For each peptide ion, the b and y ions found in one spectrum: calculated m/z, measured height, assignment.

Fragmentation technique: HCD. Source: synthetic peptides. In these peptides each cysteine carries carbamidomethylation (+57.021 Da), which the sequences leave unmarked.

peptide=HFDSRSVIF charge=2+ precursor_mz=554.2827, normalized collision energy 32
Mz 166.086 Int 17 <y1+>
Mz 279.170 Int 7 <y2+>
Mz 285.135 Int 41 <b2+>
Mz 322.151 Int 3 <b5++>
Mz 365.667 Int 11 <b6++>
Mz 400.162 Int 7 <b3+>
Mz 415.201 Int 45 <b7++>
Mz 471.743 Int 46 <b8++>
Mz 621.372 Int 2 <y5+>
Mz 643.295 Int 1 <b5+>
Mz 708.404 Int 54 <y6+>
Mz 730.327 Int 2 <b6+>
Mz 823.431 Int 88 <y7+>
Mz 829.395 Int 21 <b7+>
Mz 942.479 Int 10 <b8+>
Mz 970.499 Int 100 <y8+>

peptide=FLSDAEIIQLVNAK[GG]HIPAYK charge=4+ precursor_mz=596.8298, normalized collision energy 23
Mz 147.113 Int 1 <y1+>
Mz 261.160 Int 31 <b2+>
Mz 348.192 Int 2 <b3+>
Mz 456.598 Int 2 <y11+++>
Mz 463.219 Int 2 <b4+>
Mz 478.266 Int 6 <y4+>
Mz 499.284 Int 7 <y12+++>
Mz 521.296 Int 2 <y8++>
Mz 534.256 Int 3 <b5+>
Mz 536.979 Int 14 <y13+++>
Mz 574.674 Int 4 <y14+++>
Mz 578.317 Int 13 <y9++>
Mz 617.688 Int 1 <y15+++>
Mz 627.851 Int 37 <y10++>
Mz 641.367 Int 8 <y16+++>
Mz 663.298 Int 19 <b6+>
Mz 679.709 Int 6 <y17+++>
Mz 684.393 Int 48 <y11++>
Mz 708.720 Int 100 <y18+++>
Mz 728.409 Int 1 <y6+>
Mz 746.414 Int 12 <y19+++>
Mz 746.735 Int 14 <b19+++>
Mz 748.423 Int 84 <y12++>
Mz 776.383 Int 37 <b7+>
Mz 804.965 Int 43 <y13++>
Mz 861.507 Int 15 <y14++>
Mz 889.467 Int 6 <b8+>
Mz 926.028 Int 7 <y15++>
Mz 961.547 Int 9 <y16++>
Mz 1017.525 Int 6 <b9+>
Mz 1019.060 Int 2 <y17++>
Mz 1130.609 Int 1 <b10+>

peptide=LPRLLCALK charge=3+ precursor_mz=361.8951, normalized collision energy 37
Mz 147.113 Int 100 <y1+>
Mz 184.126 Int 2 <b3++>
Mz 240.668 Int 5 <b4++>
Mz 260.197 Int 31 <y2+>
Mz 331.234 Int 14 <y3+>
Mz 367.245 Int 43 <b3+>
Mz 480.329 Int 67 <b4+>
Mz 485.797 Int 9 <y8++>
Mz 491.265 Int 11 <y4+>
Mz 593.413 Int 7 <b5+>
Mz 717.433 Int 2 <y6+>
Mz 824.481 Int 10 <b7+>
Mz 873.534 Int 2 <y7+>

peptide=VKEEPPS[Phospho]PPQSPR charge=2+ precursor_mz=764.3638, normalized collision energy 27
Mz 175.119 Int 5 <y1+>
Mz 228.171 Int 19 <b2+>
Mz 272.172 Int 8 <y2+>
Mz 357.213 Int 13 <b3+>
Mz 359.204 Int 7 <y3+>
Mz 486.256 Int 57 <b4+>
Mz 487.262 Int 8 <y4+>
Mz 521.740 Int 43 <y9++>
Mz 583.309 Int 8 <b5+>
Mz 584.315 Int 4 <y5+>
Mz 586.261 Int 3 <y10++>
Mz 650.782 Int 3 <y11++>
Mz 681.368 Int 95 <y6+>
Mz 714.830 Int 28 <y12++>
Mz 848.366 Int 18 <y7+>
Mz 945.419 Int 11 <y8+>
Mz 1042.472 Int 100 <y9+>
Mz 1171.514 Int 6 <y10+>
Mz 1256.556 Int 4 <b11+>
Mz 1300.557 Int 15 <y11+>

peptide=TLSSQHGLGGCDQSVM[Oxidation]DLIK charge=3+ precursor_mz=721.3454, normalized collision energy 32
Mz 147.113 Int 10 <y1+>
Mz 187.144 Int 100 <y3++>
Mz 215.139 Int 19 <b2+>
Mz 260.197 Int 7 <y2+>
Mz 373.281 Int 5 <y3+>
Mz 488.308 Int 5 <y4+>
Mz 635.343 Int 10 <y5+>
Mz 711.342 Int 2 <b7+>
Mz 734.412 Int 10 <y6+>
Mz 821.444 Int 17 <y7+>
Mz 823.387 Int 4 <y15++>
Mz 824.426 Int 7 <b8+>
Mz 881.448 Int 2 <b9+>
Mz 938.469 Int 5 <b10+>
Mz 949.502 Int 2 <y8+>
Mz 974.449 Int 15 <y18++>
Mz 1064.529 Int 5 <y9+>
Mz 1213.527 Int 5 <b12+>
Mz 1338.603 Int 4 <y12+>
Mz 1508.708 Int 3 <y14+>

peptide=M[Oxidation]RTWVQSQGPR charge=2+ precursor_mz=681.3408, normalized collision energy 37
Mz 175.119 Int 25 <y1+>
Mz 272.172 Int 15 <y2+>
Mz 304.144 Int 5 <b2+>
Mz 329.193 Int 21 <y3+>
Mz 405.191 Int 3 <b3+>
Mz 457.252 Int 15 <y4+>
Mz 479.249 Int 4 <y8++>
Mz 529.773 Int 3 <y9++>
Mz 544.284 Int 40 <y5+>
Mz 591.271 Int 5 <b4+>
Mz 607.823 Int 59 <y10++>
Mz 672.342 Int 96 <y6+>
Mz 690.339 Int 9 <b5+>
Mz 771.411 Int 83 <y7+>
Mz 818.398 Int 5 <b6+>
Mz 905.430 Int 4 <b7+>
Mz 957.490 Int 75 <y8+>
Mz 1033.488 Int 4 <b8+>
Mz 1058.538 Int 100 <y9+>
Mz 1090.510 Int 4 <b9+>

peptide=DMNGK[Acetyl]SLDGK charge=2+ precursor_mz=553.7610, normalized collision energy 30
Mz 147.113 Int 49 <y1+>
Mz 204.134 Int 36 <y2+>
Mz 247.075 Int 33 <b2+>
Mz 319.161 Int 31 <y3+>
Mz 361.118 Int 5 <b3+>
Mz 418.139 Int 6 <b4+>
Mz 430.727 Int 7 <y8++>
Mz 432.245 Int 6 <y4+>
Mz 519.277 Int 59 <y5+>
Mz 689.383 Int 20 <y6+>
Mz 746.404 Int 67 <y7+>
Mz 860.447 Int 100 <y8+>

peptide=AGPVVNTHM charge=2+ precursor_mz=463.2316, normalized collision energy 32
Mz 129.066 Int 10 <b2+>
Mz 150.058 Int 6 <y1+>
Mz 226.119 Int 17 <b3+>
Mz 287.117 Int 39 <y2+>
Mz 325.187 Int 6 <b4+>
Mz 388.165 Int 19 <y3+>
Mz 399.202 Int 65 <y7++>
Mz 427.713 Int 4 <y8++>
Mz 502.208 Int 34 <y4+>
Mz 601.276 Int 100 <y5+>
Mz 700.345 Int 52 <y6+>
Mz 797.397 Int 8 <y7+>
Mz 854.419 Int 4 <y8+>

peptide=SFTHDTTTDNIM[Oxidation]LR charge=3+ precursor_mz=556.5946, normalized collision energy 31
Mz 175.119 Int 32 <y1+>
Mz 235.108 Int 18 <b2+>
Mz 274.665 Int 8 <y4++>
Mz 288.203 Int 32 <y2+>
Mz 395.672 Int 2 <b7++>
Mz 435.238 Int 100 <y3+>
Mz 439.724 Int 2 <y7++>
Mz 473.214 Int 5 <b4+>
Mz 503.709 Int 5 <b9++>
Mz 548.323 Int 43 <y4+>
Mz 560.731 Int 2 <b10++>
Mz 588.241 Int 22 <b5+>
Mz 617.273 Int 2 <b11++>
Mz 662.365 Int 45 <y5+>
Mz 689.289 Int 43 <b6+>
Mz 717.338 Int 5 <y12++>
Mz 777.392 Int 48 <y6+>
Mz 790.337 Int 22 <b7+>
Mz 878.440 Int 15 <y7+>
Mz 891.384 Int 5 <b8+>
Mz 1006.411 Int 18 <b9+>
Mz 1120.454 Int 18 <b10+>

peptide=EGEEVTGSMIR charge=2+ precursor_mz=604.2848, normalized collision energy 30
Mz 175.119 Int 6 <y1+>
Mz 187.071 Int 7 <b2+>
Mz 288.203 Int 3 <y2+>
Mz 316.114 Int 9 <b3+>
Mz 332.676 Int 1 <y6++>
Mz 419.243 Int 4 <y3+>
Mz 445.157 Int 7 <b4+>
Mz 506.276 Int 6 <y4+>
Mz 544.225 Int 2 <b5+>
Mz 563.297 Int 39 <y5+>
Mz 664.345 Int 100 <y6+>
Mz 763.413 Int 31 <y7+>
Mz 892.456 Int 19 <y8+>
Mz 1021.498 Int 2 <y9+>
Mz 1078.520 Int 2 <y10+>

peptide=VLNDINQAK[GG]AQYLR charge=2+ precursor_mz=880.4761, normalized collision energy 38
Mz 175.119 Int 32 <y1+>
Mz 213.160 Int 35 <b2+>
Mz 288.203 Int 11 <y2+>
Mz 327.203 Int 10 <b3+>
Mz 442.230 Int 41 <b4+>
Mz 451.266 Int 16 <y3+>
Mz 579.325 Int 19 <y4+>
Mz 650.362 Int 57 <y5+>
Mz 892.500 Int 40 <y6+>
Mz 963.537 Int 61 <y7+>
Mz 1091.596 Int 43 <y8+>
Mz 1205.639 Int 100 <y9+>
Mz 1318.723 Int 23 <y10+>
Mz 1433.750 Int 12 <y11+>
Mz 1547.792 Int 16 <y12+>

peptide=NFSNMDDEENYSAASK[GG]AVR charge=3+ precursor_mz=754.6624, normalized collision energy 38
Mz 175.119 Int 26 <y1+>
Mz 262.119 Int 27 <b2+>
Mz 274.187 Int 8 <y2+>
Mz 345.224 Int 16 <y3+>
Mz 349.151 Int 9 <b3+>
Mz 373.219 Int 2 <y6++>
Mz 463.194 Int 2 <b4+>
Mz 587.362 Int 13 <y4+>
Mz 594.234 Int 3 <b5+>
Mz 674.394 Int 45 <y5+>
Mz 745.432 Int 55 <y6+>
Mz 816.469 Int 58 <y7+>
Mz 903.501 Int 100 <y8+>
Mz 1066.564 Int 34 <y9+>
Mz 1180.607 Int 25 <y10+>
Mz 1196.416 Int 2 <b10+>
Mz 1309.650 Int 13 <y11+>
Mz 1438.692 Int 4 <y12+>
Mz 1553.719 Int 4 <y13+>
Mz 1668.746 Int 2 <y14+>